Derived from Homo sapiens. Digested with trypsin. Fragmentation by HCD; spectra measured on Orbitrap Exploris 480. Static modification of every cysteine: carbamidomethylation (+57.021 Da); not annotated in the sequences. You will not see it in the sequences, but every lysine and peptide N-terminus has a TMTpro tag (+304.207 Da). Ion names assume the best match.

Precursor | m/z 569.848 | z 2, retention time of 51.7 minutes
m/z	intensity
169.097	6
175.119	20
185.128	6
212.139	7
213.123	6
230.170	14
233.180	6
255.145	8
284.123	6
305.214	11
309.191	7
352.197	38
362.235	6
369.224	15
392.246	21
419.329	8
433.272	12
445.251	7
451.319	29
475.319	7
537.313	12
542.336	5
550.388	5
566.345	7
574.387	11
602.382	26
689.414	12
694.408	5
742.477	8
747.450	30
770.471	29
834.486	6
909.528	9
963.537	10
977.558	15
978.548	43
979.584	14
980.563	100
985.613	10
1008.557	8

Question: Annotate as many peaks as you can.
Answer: 175.119 [y1], 369.224 [y3], 537.313 [y5], 747.450 [y7], 392.246 [b1], 602.382 [b3], 770.471 [b5], 255.145 [y2-17], 352.197 [y3-17], 574.387 [a3], 742.477 [a5], 305.214 [whole tag]

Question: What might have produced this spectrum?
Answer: SPLPAPPR (confidence 90%)

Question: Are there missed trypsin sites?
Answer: Missed sites: 0.

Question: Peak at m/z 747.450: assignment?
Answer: That peak, m/z 747.450, is y7: the last 7 residues (PLPAPPR), charge 1+.

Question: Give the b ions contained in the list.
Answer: b1, b3 and b5.